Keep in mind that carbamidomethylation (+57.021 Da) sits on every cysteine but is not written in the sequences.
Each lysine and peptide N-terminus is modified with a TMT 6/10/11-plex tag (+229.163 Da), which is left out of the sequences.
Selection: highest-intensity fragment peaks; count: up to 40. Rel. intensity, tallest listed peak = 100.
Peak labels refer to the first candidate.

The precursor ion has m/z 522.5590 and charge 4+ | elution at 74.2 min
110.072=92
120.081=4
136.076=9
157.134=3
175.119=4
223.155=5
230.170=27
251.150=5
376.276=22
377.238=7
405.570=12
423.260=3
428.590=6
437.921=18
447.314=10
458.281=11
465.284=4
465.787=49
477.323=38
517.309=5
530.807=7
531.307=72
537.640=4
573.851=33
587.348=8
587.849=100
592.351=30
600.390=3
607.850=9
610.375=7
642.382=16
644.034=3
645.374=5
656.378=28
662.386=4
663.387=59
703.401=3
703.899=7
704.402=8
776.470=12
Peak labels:
ion	m/z
Imm-H	110.072
int(IH-CO)	223.155
intact tag	230.170
int(IH)	251.150
y1	376.276
b7 3+	437.921
b2	458.281
b4 2+	465.787
y2	477.323
b5 2+	531.307
b10 3+	537.640
b6 2+	587.849
y3	592.351
y4-H2O	645.374
b7 2+	656.378
y4	663.387
b8-NH3 2+	704.402
y5	776.470
Peptide matches:
1) IDKDMIHIADTK (prob. 99%)
Modified residues: only the fixed ones
Molecular formula: C84[13C]12H162N19[15N]3O26S
Theoretical neutral mass: 2086.2065 Da
Intensity explained: 78%
Bond coverage: 9 of 11
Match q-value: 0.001
Protein: Eukaryotic translation initiation factor 3 subunit L (Eif3l, Q8QZY1)
Protein positions: 523-534
Observed mass: 2086.207 Da
Cleavage: one end was not made by the enzyme
Order taken from the database: I1-D2, K3-D4

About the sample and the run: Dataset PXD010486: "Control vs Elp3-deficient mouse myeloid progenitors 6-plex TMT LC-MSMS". The analysed material came from Mus musculus. Conditions of this sample: material: bone marrow myeloid progenitor cells (Lineage- Sca1- Kit+); genotypes mixed: control (Elp3 floxed) and Elp3-deficient (Elp3 floxed vav-iCre), 3 each. Enzymatic digestion was performed using trypsin. These spectra were measured on Q Exactive.